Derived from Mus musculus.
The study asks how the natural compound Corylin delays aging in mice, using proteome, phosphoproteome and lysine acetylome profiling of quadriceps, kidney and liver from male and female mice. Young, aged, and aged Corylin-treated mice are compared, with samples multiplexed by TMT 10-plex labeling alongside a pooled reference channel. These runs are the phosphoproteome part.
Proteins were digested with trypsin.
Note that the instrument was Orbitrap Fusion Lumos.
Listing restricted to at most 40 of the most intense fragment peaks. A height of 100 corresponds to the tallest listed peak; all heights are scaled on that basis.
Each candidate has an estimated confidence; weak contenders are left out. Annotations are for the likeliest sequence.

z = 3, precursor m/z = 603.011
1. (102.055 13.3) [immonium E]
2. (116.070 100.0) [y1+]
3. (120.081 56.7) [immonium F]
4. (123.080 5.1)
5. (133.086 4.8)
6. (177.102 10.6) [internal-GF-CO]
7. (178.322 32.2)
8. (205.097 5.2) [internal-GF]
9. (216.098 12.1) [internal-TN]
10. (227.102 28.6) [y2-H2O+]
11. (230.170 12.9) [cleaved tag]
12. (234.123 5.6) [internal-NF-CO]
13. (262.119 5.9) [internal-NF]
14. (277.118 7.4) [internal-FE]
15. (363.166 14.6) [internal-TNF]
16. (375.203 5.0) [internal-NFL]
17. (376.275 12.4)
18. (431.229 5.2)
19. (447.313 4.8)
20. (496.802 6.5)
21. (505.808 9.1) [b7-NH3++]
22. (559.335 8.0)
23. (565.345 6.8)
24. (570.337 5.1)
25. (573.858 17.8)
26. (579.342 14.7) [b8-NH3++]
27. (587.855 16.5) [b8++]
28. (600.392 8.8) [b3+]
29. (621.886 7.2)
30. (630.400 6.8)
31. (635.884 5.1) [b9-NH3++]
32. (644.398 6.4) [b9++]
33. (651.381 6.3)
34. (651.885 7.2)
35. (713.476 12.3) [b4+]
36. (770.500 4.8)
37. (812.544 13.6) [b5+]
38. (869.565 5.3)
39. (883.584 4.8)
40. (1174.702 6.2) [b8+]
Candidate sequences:
  LK[+229.1629]EIVTNFLAGFEP (prob. 0.90)
Modifications: a TMT 6/10/11-plex tag on K2
Chemical formula: C83[13C]4H136N17[15N]O23
Theoretical neutral mass: 1806.0130 Da
Explained intensity: 71%
Cleavages seen: 6 of 13
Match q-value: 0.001
Protein: ATP synthase F(1) complex subunit alpha, mitochondrial (Atp5f1a, Q03265)
Residues: 540-553
Protein's organism: Mus musculus
Precursor neutral mass: 1806.011 Da
Residues the ladder does not order: L1-E3, T6-F8, A10-E13